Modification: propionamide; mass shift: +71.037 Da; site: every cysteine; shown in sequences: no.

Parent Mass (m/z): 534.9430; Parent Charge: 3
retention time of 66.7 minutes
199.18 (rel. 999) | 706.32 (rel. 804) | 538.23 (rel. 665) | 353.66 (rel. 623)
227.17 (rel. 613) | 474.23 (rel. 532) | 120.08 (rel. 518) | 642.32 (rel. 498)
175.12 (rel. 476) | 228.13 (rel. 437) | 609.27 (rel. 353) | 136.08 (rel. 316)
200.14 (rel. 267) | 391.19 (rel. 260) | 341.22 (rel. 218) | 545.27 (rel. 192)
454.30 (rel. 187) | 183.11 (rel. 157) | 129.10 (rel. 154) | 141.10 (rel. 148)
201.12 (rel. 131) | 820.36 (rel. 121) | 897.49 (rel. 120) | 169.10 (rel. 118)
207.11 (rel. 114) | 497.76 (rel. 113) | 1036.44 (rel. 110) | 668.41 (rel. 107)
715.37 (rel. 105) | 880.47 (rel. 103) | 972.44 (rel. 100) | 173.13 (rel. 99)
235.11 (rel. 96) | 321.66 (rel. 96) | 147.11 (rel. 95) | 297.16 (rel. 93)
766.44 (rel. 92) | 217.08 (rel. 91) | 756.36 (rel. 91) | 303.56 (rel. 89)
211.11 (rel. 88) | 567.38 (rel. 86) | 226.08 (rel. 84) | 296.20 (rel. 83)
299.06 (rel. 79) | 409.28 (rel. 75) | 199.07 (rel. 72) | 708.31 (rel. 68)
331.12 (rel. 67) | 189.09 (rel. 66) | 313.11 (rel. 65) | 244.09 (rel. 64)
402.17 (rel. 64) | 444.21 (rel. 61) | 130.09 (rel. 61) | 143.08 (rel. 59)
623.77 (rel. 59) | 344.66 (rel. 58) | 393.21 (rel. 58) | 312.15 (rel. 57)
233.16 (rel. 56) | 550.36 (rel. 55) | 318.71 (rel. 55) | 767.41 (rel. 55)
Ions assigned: y1 175.12, y3 391.19, y4 538.23, y5 609.27, y6 706.32, y6 2+ 353.66, y7 820.36, y9 1036.44, b2 227.17, b4 454.30, b5 567.38, b8 897.49, y4-CH4SO 474.23, y5-CH4SO 545.27, y6-CH4SO 642.32, y6-CH4SO 2+ 321.66, y6-H2O 2+ 344.66, y7-CH4SO 756.36, y7-NH3 2+ 402.17, y9-CH4SO 972.44, y11-NH3 2+ 623.77, b5-NH3 550.36, b7-NH3 766.44, b8-NH3 880.47, a2 199.18, internal-PA-CO 141.10, internal-PA 169.10, internal-LS-CO 173.13, internal-LS-H2O 183.11, internal-SE-CO 189.09, internal-SE-H2O 199.07, internal-LN-CO 200.14, internal-LS 201.12, internal-SE 217.08, internal-EN-H2O 226.08, internal-LN 228.13, internal-EN 244.09, internal-SEN-H2O 313.11, internal-SEN 331.12, internal-LLN 341.22, internal-NLSE 444.21
Candidates, best first:
1. LLLNLSENPAM[Oxidation]TDR: 99%
Modified residues: oxidation on M11 | Chemical formula: C67H115N19O24S | Mass error: -0.7 ppm | Protein match: Armadillo repeat containing 10 (ARMC10, A0ABI0NM64) | Protein positions: 206-219 | Protein's organism: Bos taurus

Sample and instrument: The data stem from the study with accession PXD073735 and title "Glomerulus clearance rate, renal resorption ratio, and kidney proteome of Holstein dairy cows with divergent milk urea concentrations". The sample originates from Bos taurus. Experimental condition: strain: German Holstein; material: kidney cortex and medulla; medium: total mixed ration, 15% crude protein. Cleavage enzyme: trypsin. Instrument: Q Exactive HF.